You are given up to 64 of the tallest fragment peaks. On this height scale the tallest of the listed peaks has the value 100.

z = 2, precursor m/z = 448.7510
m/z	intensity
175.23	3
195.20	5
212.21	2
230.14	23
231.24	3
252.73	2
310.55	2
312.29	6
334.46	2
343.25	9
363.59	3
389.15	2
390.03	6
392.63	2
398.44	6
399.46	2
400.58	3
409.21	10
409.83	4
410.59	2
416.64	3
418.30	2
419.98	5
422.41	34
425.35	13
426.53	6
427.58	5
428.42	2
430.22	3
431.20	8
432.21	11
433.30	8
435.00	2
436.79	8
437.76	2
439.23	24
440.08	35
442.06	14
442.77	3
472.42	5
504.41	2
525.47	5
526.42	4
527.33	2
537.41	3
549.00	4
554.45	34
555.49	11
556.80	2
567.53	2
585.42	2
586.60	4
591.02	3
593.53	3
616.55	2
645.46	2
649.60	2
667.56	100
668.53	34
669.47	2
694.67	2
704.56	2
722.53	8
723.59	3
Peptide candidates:
  TQLELHR: confident, 99%
Mods: none
Monoisotopic mass: 895.4876 Da
Backbone bonds with an ion: 5 of 6
Measured neutral mass: 895.487 Da
Residues the ladder does not order: T1-Q2
Annotation:
m/z 667.56: y5
m/z 440.08: precursor-H2O++
m/z 554.45: y4
m/z 668.53: y5 M+1
m/z 230.14: b2
m/z 425.35: y3
m/z 555.49: y4 M+1
m/z 343.25: b3
m/z 722.53: b6
m/z 312.29: y2
m/z 472.42: b4
m/z 723.59: b6 M+1
m/z 537.41: y4-NH3
m/z 175.23: y1
m/z 212.21: b2-H2O
m/z 585.42: b5

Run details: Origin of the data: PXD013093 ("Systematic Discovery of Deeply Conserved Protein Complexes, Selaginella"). The sample was prepared from Selaginella moellendorffii. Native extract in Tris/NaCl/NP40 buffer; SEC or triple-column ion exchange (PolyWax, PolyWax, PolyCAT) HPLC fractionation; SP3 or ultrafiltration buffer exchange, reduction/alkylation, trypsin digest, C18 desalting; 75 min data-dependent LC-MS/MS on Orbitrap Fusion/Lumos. Recorded for this sample: run type: fraction series; material: green tissue; extract: native protein extract, size exclusion chromatography; fraction: SEC fraction 12. The proteins underwent trypsin digestion. Acquired on Orbitrap Fusion Lumos. Expect fragment mass errors of up to 0.5 m/z.